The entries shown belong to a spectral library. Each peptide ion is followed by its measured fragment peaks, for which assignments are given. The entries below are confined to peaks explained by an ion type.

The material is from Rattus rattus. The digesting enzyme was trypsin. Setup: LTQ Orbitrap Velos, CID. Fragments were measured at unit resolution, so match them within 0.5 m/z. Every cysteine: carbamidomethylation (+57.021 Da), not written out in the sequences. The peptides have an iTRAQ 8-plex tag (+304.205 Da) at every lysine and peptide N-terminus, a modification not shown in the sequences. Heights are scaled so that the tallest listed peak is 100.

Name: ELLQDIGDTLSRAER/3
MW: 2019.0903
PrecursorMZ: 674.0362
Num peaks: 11
417.00 58 y_7++
434.30 26 b_1
547.37 24 b_2
559.53 100 y_10++
737.44 45 y_13++
788.57 20 b_4
794.25 38 y_14++
858.82 51 b_13++
903.61 67 b_5
904.58 27 b_5 13C
923.95 39 b_14++
Probability: 98%

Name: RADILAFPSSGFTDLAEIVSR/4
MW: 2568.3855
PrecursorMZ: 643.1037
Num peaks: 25
262.20 33 y_2
343.24 7 y_3-H2O
361.33 50 y_3
472.84 38 b_6++
474.31 40 y_4
475.39 8 y_4 13C
546.45 100 b_7++
566.98 8 y_10-H2O++
595.03 23 b_8++
603.35 89 y_5
674.44 94 y_6
675.41 17 y_6 13C
682.05 30 b_10++
710.64 33 b_11++
770.49 93 y_7-NH3
784.29 29 b_12++
787.58 24 y_7
883.01 10 b_14-H2O++
892.24 75 b_14++
944.64 8 b_6
948.53 11 b_15++
1003.66 16 y_9
1048.86 64 b_17++
1091.76 9 b_7
1105.42 26 b_18++
Probability: 99%

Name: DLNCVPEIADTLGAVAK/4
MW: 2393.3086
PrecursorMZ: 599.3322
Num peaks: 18
404.41 11 b_4++
420.35 3 b_1
451.43 14 y_1
452.37 2 y_1 13C
453.93 11 b_5++
522.42 18 y_2
523.46 3 y_2 13C
533.37 2 b_2
621.46 3 y_3
647.47 3 b_3
648.54 1 b_3 13C
716.51 13 b_10++
745.25 100 y_12++
794.76 4 y_13++
807.51 11 b_4
808.50 3 b_4 13C
906.59 9 b_5
907.65 3 b_5 13C
Probability: 99%

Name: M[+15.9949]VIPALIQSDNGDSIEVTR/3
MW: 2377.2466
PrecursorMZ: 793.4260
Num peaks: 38
276.19 16 y_2
375.26 16 y_3
504.25 54 y_4
505.33 14 y_4 13C
617.38 12 y_5
637.58 29 b_9++
661.09 16 y_12++
664.45 100 b_3
665.44 30 b_3 13C
704.44 31 y_6
717.54 8 y_13++
819.48 15 y_7
832.57 33 b_5
833.63 15 b_5 13C
838.23 11 b_13++
858.22 16 y_16++
876.58 30 y_8
877.51 10 y_8 13C
938.32 34 b_15++
945.65 98 b_6
946.64 41 b_6 13C
990.61 18 y_9
991.56 12 y_9 13C
1002.85 30 b_16++
1052.38 56 b_17++
1058.70 73 b_7
1059.72 28 b_7 13C
1102.96 43 b_18++
1105.50 31 y_10
1106.52 17 y_10 13C
1175.57 25 y_11-NH3
1176.63 10 y_11-NH3 13C
1186.71 24 b_8
1187.71 14 b_8 13C
1192.51 49 y_11
1193.57 32 y_11 13C
1303.60 10 y_12-NH3
1320.58 9 y_12
Probability: 90%

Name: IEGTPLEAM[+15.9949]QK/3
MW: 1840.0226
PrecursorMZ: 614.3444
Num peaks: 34
363.89 23 y_3++
392.73 8 b_5-H2O++
399.37 30 y_4++
418.37 34 b_1
451.38 100 y_1
452.35 11 y_1 13C
458.39 16 b_6++
463.94 8 y_5++
513.89 17 b_7-H2O++
522.83 34 b_7++
547.38 23 b_2
549.48 17 b_8-H2O++
558.43 44 b_8++
561.37 14 y_2-H2O
562.38 56 y_2-NH3
563.35 8 y_2-NH3 13C
568.78 41 y_7++
579.40 85 y_2
580.38 14 y_2 13C
622.79 7 b_9-H2O++
631.97 24 b_9++
705.46 96 b_4
706.47 18 b_4 13C
726.47 45 y_3
727.48 7 y_3 13C
797.52 30 y_4
798.57 6 y_4 13C
915.61 35 b_6
916.62 12 b_6 13C
926.54 11 y_5
1044.62 43 b_7
1045.57 19 b_7 13C
1115.65 24 b_8
1116.69 9 b_8 13C
Probability: 99%

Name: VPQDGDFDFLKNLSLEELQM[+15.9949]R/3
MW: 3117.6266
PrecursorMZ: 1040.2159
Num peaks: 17
376.38 8 a_1
404.33 37 b_1
405.34 4 b_1 13C
563.37 4 y_4
744.55 9 b_4
745.52 4 b_4 13C
971.40 14 y_13++
1102.06 4 y_15++
1134.67 4 y_9
1178.65 8 b_8
1179.68 4 b_8 13C
1188.42 17 y_17++
1214.13 4 b_16++
1248.80 7 y_10
1326.42 87 b_18-H2O++
1358.53 100 y_20++
1399.56 6 b_19++
Probability: 99%